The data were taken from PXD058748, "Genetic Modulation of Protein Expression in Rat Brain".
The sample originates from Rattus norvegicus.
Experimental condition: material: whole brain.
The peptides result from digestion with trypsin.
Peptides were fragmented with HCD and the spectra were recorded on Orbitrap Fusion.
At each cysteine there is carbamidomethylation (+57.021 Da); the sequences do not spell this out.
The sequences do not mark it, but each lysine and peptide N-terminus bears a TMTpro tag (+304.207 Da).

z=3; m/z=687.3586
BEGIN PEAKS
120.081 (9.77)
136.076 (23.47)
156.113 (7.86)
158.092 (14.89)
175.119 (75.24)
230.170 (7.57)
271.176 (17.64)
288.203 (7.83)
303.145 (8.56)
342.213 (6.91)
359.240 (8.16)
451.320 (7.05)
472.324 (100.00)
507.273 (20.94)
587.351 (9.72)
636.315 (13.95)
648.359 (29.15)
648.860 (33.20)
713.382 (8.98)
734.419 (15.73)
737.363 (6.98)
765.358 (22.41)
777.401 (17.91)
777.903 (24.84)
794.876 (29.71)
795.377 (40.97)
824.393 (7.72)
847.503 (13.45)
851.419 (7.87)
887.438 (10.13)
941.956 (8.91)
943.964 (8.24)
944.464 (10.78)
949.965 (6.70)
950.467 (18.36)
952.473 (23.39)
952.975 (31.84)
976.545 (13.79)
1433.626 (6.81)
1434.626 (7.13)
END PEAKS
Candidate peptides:
#1 SDEEYRELFDLALR (almost certain, 99%)
Mass error: -0.3 ppm
Share of listed intensity explained: 76%
Backbone bonds with an ion: 11 of 13
From protein: Cytoplasmic FMR1-interacting protein (Cyfip2, A0A0G2JT63)
Position in protein: 382-395
Observed mass: 2059.054 Da
Order taken from the database: S1-D2, Y5-R6
Fragment ions:
- 175.119: y1
- 288.203: y2
- 359.240: y3
- 472.324: y4
- 587.351: y5
- 734.419: y6
- 847.503: y7
- 976.545: y8
- 648.359: y10 2+
- 777.401: y12 2+
- 507.273: b2
- 636.315: b3
- 765.358: b4
- 737.363: b9 2+
- 794.876: b10 2+
- 851.419: b11 2+
- 158.092: y1-NH3
- 271.176: y2-NH3
- 342.213: y3-NH3
- 120.081: imm. F
- 136.076: imm. Y
- 648.860: y10 2+ isotope
- 777.903: y12 2+ isotope
- 795.377: b10 2+ isotope